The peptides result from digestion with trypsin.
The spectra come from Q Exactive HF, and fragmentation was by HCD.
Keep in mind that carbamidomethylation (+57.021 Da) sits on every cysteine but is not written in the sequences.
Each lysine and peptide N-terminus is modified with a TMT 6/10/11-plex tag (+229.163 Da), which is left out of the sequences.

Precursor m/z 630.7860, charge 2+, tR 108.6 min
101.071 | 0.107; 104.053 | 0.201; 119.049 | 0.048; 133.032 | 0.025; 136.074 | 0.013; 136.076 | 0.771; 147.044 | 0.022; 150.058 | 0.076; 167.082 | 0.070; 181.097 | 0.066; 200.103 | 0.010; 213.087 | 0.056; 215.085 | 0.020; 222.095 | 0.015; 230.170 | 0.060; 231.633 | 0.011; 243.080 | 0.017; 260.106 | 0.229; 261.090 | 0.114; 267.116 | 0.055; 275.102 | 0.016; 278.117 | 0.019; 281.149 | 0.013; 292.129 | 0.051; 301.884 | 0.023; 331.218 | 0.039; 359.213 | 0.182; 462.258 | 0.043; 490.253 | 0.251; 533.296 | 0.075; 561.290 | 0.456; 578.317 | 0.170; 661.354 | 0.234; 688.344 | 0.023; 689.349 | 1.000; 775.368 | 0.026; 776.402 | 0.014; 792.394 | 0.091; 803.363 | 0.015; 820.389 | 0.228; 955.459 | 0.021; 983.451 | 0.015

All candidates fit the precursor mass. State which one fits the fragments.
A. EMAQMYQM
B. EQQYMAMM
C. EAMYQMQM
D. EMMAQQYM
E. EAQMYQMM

A; EMAQMYQM. How many b and y ions does each candidate match? 8 for A, 2 for B, 5 for C, 4 for D and 3 for E.

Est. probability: 99%
Identified fragments:
m/z 101.071: imm(Q)
m/z 104.053: imm(M)
m/z 136.076: imm(Y)
m/z 150.058: y(1)
m/z 200.103: int. AQ
m/z 230.170: intact tag
m/z 260.106: y(2)-H2O
m/z 261.090: y(2)-NH3
m/z 278.117: y(2)
m/z 292.129: int. YQ
m/z 331.218: a(1)
m/z 359.213: b(1)
m/z 462.258: a(2)
m/z 490.253: b(2)
m/z 533.296: a(3)
m/z 561.290: b(3)
m/z 661.354: a(4)
m/z 689.349: b(4)
m/z 792.394: a(5)
m/z 803.363: b(5)-NH3
m/z 820.389: b(5)
m/z 955.459: a(6)
m/z 983.451: b(6)